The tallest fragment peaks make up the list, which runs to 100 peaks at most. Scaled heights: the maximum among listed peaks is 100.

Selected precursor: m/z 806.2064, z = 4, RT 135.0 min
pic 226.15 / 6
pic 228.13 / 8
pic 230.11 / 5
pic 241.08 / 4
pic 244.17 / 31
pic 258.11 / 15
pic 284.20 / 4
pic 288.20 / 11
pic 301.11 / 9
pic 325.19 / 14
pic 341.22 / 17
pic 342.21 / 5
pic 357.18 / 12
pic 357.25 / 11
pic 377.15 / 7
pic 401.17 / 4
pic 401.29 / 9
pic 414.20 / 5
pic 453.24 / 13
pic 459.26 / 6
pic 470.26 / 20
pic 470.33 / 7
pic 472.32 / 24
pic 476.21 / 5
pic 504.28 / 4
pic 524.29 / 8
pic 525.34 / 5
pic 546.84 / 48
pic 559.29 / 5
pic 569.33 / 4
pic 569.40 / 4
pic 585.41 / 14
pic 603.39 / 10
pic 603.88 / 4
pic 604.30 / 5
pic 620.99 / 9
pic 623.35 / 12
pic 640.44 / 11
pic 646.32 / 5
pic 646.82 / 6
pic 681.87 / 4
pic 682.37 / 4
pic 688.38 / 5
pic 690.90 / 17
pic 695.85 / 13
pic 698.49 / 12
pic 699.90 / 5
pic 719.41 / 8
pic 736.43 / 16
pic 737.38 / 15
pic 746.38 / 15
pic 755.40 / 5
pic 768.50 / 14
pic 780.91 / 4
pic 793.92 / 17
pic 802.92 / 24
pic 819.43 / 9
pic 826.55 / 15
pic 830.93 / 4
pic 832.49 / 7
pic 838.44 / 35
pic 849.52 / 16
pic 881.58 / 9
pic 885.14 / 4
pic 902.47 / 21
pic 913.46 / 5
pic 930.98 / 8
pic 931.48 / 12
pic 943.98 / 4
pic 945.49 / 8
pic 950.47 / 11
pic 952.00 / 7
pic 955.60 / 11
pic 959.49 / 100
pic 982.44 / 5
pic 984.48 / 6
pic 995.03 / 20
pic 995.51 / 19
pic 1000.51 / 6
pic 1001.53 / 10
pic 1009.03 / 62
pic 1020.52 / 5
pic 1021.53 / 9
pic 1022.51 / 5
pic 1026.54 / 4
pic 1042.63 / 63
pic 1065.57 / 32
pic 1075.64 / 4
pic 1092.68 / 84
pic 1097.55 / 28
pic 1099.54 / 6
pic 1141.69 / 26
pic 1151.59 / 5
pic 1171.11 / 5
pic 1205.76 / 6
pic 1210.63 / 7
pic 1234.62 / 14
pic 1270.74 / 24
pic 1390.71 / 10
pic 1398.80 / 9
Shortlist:
#1 NDEELNRLLHGVTIAQGGVLPNIQAVLLPK	0.99
PTMs: none | Calculated monoisotopic mass: 3220.7932 Da | Precursor error: +1.0 ppm | Bonds covered: 20 of 29 | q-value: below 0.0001 | Measured neutral mass: 3220.796 Da | Stretches of unproven order: N1-L8, P21-N22, P29-K30
Interpreted peaks: 226.15: y2-H2O, 228.13: int(LN), 244.17: y2, 284.20: int(AVL), 325.19: int(LPN), 357.18: int(ELN), 357.25: y3, 453.24: int(PNIQ), 470.33: y4, 524.29: int(PNIQA), 546.84: y10^2, 559.29: b15^3, 569.40: y5, 603.39: y11^2, 620.99: b17^3, 623.35: int(PNIQAV), 640.44: y6, 646.32: b11^2, 646.82: b11^2 M+1, 695.85: b12^2, 737.38: b13-H2O^2, 746.38: b13^2, 768.50: y7, 793.92: b14-H2O^2, 802.92: b14^2, 838.44: b15^2, 881.58: y8, 885.14: b25^3, 902.47: b16^2, 930.98: b17^2, 931.48: b17^2 M+1, 959.49: b18^2, 984.48: b8, 1000.51: b19-NH3^2, 1009.03: b19^2, 1065.57: b20^2, 1075.64: y10-NH3, 1092.68: y10, 1097.55: b9, 1171.11: b22^2, 1205.76: y11, 1234.62: b10, 1390.71: b12
Probably co-isolated: IVQEVSEQLIALLR, charge 2, m/z 805.98; its peaks: 288.20: y2, 341.22: b3, 401.29: y3, 470.26: b4, 472.32: y4, 569.33: b5, 585.41: y5, 698.49: y6, 826.55: y7, 913.46: b8, 955.60: y8, 1026.54: b9, 1042.63: y9, 1141.69: y10, 1270.74: y11, 1398.80: y12

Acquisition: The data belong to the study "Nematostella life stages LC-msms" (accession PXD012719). Sample organism: Nematostella vectensis. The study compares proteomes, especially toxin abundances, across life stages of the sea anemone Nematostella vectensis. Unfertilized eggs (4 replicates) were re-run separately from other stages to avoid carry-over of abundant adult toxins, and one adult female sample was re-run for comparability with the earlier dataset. Protease used: trypsin. Fragmentation by HCD; spectra measured on Q Exactive.